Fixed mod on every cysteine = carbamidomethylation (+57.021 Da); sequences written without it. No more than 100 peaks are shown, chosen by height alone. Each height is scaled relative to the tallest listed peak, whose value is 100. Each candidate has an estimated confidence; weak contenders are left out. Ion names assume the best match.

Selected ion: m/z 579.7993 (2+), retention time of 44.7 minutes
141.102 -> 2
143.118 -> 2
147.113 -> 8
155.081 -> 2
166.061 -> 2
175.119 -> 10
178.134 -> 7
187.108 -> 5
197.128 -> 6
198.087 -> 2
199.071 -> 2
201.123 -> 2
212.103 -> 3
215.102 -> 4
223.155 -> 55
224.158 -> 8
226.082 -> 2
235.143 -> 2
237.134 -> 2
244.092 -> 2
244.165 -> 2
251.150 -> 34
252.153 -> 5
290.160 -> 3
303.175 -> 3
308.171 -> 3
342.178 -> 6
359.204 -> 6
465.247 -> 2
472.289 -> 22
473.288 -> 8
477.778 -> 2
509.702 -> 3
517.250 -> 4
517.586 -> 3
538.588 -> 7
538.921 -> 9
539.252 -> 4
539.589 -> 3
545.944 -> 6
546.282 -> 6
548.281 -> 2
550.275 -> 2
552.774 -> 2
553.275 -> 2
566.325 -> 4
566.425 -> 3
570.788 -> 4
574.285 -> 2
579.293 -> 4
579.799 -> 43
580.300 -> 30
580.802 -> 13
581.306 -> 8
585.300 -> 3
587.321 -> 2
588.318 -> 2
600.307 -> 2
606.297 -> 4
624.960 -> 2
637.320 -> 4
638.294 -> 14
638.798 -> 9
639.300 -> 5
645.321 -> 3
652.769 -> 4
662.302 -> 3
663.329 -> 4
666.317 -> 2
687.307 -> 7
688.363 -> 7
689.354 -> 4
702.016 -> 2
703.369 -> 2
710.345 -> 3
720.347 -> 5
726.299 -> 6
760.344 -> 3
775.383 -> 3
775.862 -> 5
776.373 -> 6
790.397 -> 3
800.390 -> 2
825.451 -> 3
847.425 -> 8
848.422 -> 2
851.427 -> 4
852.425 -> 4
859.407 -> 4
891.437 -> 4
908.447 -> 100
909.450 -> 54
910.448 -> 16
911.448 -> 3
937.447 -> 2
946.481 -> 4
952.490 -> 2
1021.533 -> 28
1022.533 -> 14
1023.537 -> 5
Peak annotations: 175.119 = y1 +R, 359.204 = y3 +PS, 472.289 = y4 +L, 587.321 = y5 +D, 688.363 = y6 +T, 851.427 = y7 +Y, 908.447 = y8 +G, 1021.533 = y9 +I, 251.150 = b2 +HI, 308.171 = b3 +G, 687.307 = b6 +YTD, 800.390 = b7 +L, 342.178 = y3-17, 290.160 = b3-18, 223.155 = a2, 570.788 = p-18(2+), 579.799 = p(2+), 224.158 = a2 13C, 252.153 = b2 13C, 473.288 = y4 13C, 580.300 = p(2+) 13C, 580.802 = p(2+) 13C2, 581.306 = p(2+) 13C3, 852.425 = y7 13C, 909.450 = y8 13C, 910.448 = y8 13C2, 911.448 = y8 13C3, 1022.533 = y9 13C, 1023.537 = y9 13C2
Call: HIGYTDLPSR [high, 99%]
Calculated monoisotopic mass: 1157.5829 Da; Precursor mass error: +1.0 ppm; Protein's organism: Homo sapiens; Precursor neutral mass: 1157.584 Da

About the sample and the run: Species sampled: Homo sapiens. Conditions of this sample: strain: NB4; material: cells; medium: RPMI-1640; method: label-free nanoLC-MS/MS, Q Exactive, Top10 HCD. Fragmented using HCD.